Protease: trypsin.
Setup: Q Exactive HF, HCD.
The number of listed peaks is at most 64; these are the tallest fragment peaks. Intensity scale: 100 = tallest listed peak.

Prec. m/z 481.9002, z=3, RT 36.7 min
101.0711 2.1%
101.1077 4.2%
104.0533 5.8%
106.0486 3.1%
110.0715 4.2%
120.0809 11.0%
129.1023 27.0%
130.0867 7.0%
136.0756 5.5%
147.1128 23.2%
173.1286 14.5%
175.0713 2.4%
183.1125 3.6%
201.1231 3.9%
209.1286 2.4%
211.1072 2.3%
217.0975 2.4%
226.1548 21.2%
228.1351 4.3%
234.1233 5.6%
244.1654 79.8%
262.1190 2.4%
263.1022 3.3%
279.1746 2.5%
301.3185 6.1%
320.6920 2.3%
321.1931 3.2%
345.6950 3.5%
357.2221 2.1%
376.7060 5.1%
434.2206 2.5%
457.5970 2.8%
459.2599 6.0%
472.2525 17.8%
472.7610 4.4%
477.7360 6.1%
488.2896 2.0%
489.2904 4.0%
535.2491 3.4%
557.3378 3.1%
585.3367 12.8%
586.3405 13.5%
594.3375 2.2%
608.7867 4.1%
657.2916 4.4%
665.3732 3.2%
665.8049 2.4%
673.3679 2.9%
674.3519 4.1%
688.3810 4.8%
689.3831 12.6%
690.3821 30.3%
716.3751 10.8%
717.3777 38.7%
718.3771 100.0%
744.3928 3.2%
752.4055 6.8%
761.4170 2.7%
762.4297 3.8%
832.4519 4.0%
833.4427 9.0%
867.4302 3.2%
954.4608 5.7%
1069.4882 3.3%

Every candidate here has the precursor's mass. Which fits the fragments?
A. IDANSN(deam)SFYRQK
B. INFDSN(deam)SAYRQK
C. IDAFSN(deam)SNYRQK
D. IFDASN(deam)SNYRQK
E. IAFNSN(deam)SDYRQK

Answer: B, INFDSN(deam)SAYRQK. The matched b and y ions number 3 for A, 14 for B, 3 for C, 3 for D and 3 for E.

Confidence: almost certain, 99%
Peak identities: y1 at 147.1128 | y4 at 594.3375 | y5 at 665.3732 | y6 at 752.4055 | y6²⁺ at 376.7060 | y7 at 867.4302 | y7²⁺ at 434.2206 | y8 at 954.4608 | y8²⁺ at 477.7360 | y9 at 1069.4882 | y9²⁺ at 535.2491 | y10²⁺ at 608.7867 | y11²⁺ at 665.8049 | b2 at 228.1351 | y1-H2O at 129.1023 | y1-NH3 at 130.0867 | y11-NH3²⁺ at 657.2916 | b2-NH3 at 211.1072 | Imm-Q at 101.0711 | Imm-K at 101.1077 | Imm-F at 120.0809 | Imm-Y at 136.0756